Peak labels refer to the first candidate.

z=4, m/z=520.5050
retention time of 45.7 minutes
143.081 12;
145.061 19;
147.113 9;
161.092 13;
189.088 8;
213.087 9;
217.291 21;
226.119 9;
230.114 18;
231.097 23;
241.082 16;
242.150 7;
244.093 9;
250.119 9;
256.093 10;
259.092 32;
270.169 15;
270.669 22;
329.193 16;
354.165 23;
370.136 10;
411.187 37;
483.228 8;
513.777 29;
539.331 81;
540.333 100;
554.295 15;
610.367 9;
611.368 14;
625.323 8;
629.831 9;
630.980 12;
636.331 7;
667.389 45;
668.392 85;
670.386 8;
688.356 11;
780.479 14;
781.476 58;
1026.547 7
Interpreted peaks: 147.113 -> y1 +K | 554.295 -> y4 +PYF | 625.323 -> y5 +A | 629.831 -> y11²⁺ | 630.980 -> y17³⁺ | 189.088 -> b2 +ST | 161.092 -> a2
ID: STSSSYHAPAVTQHAPYFK
Reliability: moderate
Could also be: none close
Neutral mass: 2077.991 Da

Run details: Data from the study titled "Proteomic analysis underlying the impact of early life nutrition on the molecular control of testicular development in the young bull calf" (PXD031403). organism=Bos taurus. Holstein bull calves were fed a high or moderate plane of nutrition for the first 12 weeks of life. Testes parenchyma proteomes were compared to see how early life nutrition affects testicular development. Experimental condition: material: testes parenchyma. Peptides were produced with trypsin as the protease. Instrument: Q Exactive (fragmentation by HCD).